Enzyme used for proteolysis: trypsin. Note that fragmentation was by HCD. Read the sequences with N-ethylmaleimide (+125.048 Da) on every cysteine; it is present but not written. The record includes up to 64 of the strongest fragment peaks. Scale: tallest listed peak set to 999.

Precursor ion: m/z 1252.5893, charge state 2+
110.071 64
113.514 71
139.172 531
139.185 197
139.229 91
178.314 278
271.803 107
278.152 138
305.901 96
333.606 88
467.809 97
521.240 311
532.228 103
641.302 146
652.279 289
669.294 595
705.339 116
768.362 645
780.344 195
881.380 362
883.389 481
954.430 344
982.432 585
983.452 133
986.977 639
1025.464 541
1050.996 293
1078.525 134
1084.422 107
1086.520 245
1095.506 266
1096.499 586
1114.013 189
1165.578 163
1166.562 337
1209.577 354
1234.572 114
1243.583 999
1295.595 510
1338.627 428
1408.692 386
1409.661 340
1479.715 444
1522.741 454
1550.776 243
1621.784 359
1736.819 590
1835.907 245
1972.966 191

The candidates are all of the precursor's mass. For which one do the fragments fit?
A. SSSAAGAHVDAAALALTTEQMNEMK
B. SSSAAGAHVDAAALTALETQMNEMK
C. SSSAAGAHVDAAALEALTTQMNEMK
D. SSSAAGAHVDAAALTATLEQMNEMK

C fits best. Ion types: b and y; matched: 25 for A, 26 for B, 33 for C and 25 for D.

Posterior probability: 0.99
Labelled peaks: [(110.07, "imm. H"), (278.15, "y2"), (521.24, "y4"), (532.23, "b7"), (641.30, "a8"), (652.28, "y5"), (669.29, "b8"), (705.34, "b16^2"), (768.36, "b9"), (780.34, "y6"), (881.38, "y7"), (883.39, "b10"), (954.43, "b11"), (982.43, "y8"), (983.45, "b21-18^2"), (986.98, "y18^2"), (1025.46, "b12"), (1051.00, "y20^2"), (1086.52, "y21^2"), (1095.51, "y9"), (1096.50, "b13"), (1114.01, "b23^2"), (1165.58, "y23^2"), (1166.56, "y10"), (1209.58, "b14"), (1243.58, "precursor-18^2"), (1295.60, "y11"), (1338.63, "b15"), (1408.69, "y12"), (1409.66, "b16"), (1479.72, "y13"), (1522.74, "b17"), (1550.78, "y14"), (1621.78, "y15"), (1736.82, "y16"), (1835.91, "y17"), (1972.97, "y18")]